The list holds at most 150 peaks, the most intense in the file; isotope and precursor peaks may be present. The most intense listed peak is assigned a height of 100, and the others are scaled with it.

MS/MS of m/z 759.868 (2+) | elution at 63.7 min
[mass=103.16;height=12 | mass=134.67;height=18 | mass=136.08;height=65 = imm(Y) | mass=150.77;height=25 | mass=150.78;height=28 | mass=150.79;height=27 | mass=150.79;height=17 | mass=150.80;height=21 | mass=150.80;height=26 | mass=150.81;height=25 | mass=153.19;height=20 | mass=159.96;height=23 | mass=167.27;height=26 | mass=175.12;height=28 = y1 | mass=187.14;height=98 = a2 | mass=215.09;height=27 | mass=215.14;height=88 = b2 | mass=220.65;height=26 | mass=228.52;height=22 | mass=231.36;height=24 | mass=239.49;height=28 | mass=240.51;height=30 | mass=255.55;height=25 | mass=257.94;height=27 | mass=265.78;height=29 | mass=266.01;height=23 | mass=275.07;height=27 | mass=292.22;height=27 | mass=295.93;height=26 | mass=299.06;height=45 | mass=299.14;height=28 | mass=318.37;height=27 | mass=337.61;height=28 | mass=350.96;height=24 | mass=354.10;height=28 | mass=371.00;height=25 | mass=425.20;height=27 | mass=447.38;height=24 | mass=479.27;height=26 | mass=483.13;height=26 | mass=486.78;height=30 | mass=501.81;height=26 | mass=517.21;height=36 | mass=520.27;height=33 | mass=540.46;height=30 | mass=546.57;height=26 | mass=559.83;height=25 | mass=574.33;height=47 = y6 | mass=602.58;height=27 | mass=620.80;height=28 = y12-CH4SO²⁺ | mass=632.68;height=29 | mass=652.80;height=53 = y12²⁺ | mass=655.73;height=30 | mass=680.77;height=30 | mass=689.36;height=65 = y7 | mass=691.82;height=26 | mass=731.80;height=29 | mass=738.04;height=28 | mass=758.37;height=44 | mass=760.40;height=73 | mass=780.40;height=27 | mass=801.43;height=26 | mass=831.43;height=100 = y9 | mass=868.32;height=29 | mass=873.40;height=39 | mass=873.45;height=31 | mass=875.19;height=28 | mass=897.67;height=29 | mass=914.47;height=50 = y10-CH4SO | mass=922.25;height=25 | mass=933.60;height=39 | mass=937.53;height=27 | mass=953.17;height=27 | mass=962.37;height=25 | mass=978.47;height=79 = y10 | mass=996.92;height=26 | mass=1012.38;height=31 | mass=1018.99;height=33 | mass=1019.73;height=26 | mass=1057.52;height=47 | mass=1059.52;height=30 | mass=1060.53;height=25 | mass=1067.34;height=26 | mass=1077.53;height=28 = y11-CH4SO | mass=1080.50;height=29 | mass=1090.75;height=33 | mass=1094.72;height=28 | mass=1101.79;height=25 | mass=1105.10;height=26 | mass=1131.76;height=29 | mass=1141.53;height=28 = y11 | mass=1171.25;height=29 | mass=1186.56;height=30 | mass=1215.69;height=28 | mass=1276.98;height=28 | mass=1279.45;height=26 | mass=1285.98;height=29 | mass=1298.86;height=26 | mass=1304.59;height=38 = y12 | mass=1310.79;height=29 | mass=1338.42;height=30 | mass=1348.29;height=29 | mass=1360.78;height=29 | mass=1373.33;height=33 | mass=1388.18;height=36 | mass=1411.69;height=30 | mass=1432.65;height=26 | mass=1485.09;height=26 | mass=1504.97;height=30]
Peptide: TIYYM(ox)AADSVAAAR 0.99
PTMs: oxidation on M5
Calculated monoisotopic mass: 1517.7184 Da
Explained intensity: 23%
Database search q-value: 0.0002
Source protein: Heat shock protein 90C (HSP90C, Q66T67)
Position in protein: 543-556
Protein's organism: Chlamydomonas reinhardtii
Measured neutral mass: 1517.721 Da

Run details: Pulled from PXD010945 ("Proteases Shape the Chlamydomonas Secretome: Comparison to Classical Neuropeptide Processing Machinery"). Organism of origin: Chlamydomonas reinhardtii. Sample details: material: soluble secretome of mating gametes; extract: SDS-PAGE gel slice, tryptic digest. Digest: trypsin. Instrument of acquisition: Orbitrap Fusion.